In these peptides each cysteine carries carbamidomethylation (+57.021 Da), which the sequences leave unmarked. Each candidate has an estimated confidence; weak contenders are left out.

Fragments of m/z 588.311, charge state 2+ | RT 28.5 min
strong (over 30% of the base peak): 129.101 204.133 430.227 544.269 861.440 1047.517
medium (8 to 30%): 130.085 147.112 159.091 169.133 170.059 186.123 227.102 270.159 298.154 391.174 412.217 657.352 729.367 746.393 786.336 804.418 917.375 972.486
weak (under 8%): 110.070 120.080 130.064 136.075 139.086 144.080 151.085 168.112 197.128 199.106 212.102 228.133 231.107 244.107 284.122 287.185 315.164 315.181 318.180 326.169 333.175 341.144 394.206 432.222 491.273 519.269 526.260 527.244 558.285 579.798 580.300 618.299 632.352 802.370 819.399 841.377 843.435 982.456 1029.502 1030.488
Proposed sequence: KWGFINPEGK
Posterior probability: 0.99
Calculated monoisotopic mass: 1174.6135 Da | Explained intensity: 83% | Bonds covered: 9 of 9 | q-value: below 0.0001 | Protein match: WG repeat-containing protein (Fjoh_1108, A5FKY2) | Protein positions: 267-276 | Taxon: Flavobacterium johnsoniae | Stretches of unproven order: none
Ion assignments:
ion	m/z
immonium F	120.080
y_1-18	129.101
y_1-17	130.085
y_1	147.112
immonium W	159.091
y_2-18	186.123
internal-PE-28	199.106
y_2	204.133
internal-NP	212.102
internal-PE	227.102
internal-IN	228.133
internal-WG	244.107
internal-PEG	284.122
a_2	287.185
b_2-17	298.154
y_3-18	315.164
b_2	315.181
internal-GFI	318.180
y_3	333.175
internal-NPE	341.144
internal-WGF	391.174
y_4-18	412.217
y_4	430.227
internal-GFIN	432.222
a_4	491.273
b_4	519.269
y_5-18	526.260
y_5-17	527.244
y_5	544.269
precursor-17^2	579.798
precursor-17^2 M+1	580.300
b_5	632.352
y_6	657.352
b_6-17	729.367
b_6	746.393
y_7	804.418
y_8	861.440
b_8	972.486
b_9	1029.502
y_9-17	1030.488
y_9	1047.517

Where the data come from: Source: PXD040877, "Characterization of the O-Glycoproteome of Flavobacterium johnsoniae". The sample material stems from Flavobacterium johnsoniae UW101. Experimental condition: strain: UW101; material: soluble fraction; extract: SDS-PAGE gel bands, trypsin digest. Protein cleavage by trypsin. Acquired on Orbitrap Fusion Lumos.